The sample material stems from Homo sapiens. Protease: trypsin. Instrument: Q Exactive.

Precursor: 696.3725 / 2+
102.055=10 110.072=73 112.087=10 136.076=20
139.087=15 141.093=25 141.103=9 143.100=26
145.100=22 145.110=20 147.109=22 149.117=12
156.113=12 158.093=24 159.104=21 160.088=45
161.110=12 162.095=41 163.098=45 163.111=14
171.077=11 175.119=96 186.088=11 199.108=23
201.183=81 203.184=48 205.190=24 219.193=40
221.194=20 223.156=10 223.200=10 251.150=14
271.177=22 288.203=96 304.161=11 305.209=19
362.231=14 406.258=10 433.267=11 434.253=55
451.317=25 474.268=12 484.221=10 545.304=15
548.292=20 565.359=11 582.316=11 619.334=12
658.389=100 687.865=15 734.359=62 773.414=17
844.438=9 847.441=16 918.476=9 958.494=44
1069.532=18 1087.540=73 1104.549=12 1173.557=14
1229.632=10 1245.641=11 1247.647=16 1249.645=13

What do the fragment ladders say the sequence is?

For the precursor at m/z 696.3725 in charge state 2+, the neutral mass is 1390.730 Da.

y ladder, starting at 19.018 for water plus a proton, read from the C-terminus:
y1 175.119: +156.101 = R
y2 288.203: +113.084 = L/I
y ion 474.268: +186.065 = possibly W, or A + D, or E + G
y ion 545.304: +71.036 = A
y ion 658.389: +113.085 = L/I
y ion 773.414: +115.025 = D
y ion 844.438: +71.024 = A
y ion 958.494: +114.056 = N
Last y ion to whole peptide (MH+): 433.24 = E with the terminal +304.21

The b ladder begins at 1.007 (a proton) and is read from the N-terminus:
b1 434.253: +433.246 = E with the terminal +304.21
b2 548.292: +114.039 = N
b3 619.334: +71.042 = A
b4 734.359: +115.025 = D
b5 847.441: +113.082 = L/I
b6 918.476: +71.035 = A
b ion 1104.549: +186.073 = possibly W, or A + D, or E + G
How far from the last b ion to MH+ minus water? 269.18 = possibly L/I + R

Result: (+304.21)-ENADLA<186.073>LR, incomplete where a mass is shown. Each L may be isoleucine.

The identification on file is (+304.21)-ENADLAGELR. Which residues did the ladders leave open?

GE weighs 186.064, for the gap of 186.073.
Calculated mass 1390.736 Da; observed 1390.730 Da.

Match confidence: almost certain, 99%
Labelled peaks:
y1: 175.119
y2: 288.203
y4: 474.268
y5: 545.304
y6: 658.389
y7: 773.414
y8: 844.438
y9: 958.494
b1: 434.253
b2: 548.292
b3: 619.334
b4: 734.359
b5: 847.441
b6: 918.476
b8: 1104.549
y1-NH3: 158.093
y2-NH3: 271.177
a1: 406.258
prec-NH3^2: 687.865
internal-NA: 186.088
imm. E: 102.055
imm. R-NH3: 112.087